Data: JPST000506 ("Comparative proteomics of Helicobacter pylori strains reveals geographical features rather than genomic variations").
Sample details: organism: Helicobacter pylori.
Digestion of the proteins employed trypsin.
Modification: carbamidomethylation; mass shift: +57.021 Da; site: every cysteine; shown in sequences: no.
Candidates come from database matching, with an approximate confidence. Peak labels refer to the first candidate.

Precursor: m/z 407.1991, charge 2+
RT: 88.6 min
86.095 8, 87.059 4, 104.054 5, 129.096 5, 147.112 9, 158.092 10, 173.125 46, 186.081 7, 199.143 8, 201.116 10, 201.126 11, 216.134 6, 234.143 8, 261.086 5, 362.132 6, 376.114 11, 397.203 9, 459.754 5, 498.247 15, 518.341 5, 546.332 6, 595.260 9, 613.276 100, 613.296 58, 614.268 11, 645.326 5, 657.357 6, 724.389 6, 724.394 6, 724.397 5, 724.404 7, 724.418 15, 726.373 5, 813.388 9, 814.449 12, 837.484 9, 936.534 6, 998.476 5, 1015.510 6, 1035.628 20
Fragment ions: 147.112: y1 +K, 234.143: y2 +S, 397.203: y3 +Y, 498.247: y4 +T, 613.276: y5 +D, 726.373: y6 +I, 201.126: b2 +SI, 216.134: y2-H2O, 595.260: y5-H2O, 173.125: a2, 813.388: prec, 86.095: imm(L/I)
Shortlist: {"SIDTYSK": "confident, 99%"}
Monoisotopic mass: 812.3916 Da; Precursor error: -9.8 ppm; Measured neutral mass: 812.384 Da; Residues the ladder does not order: none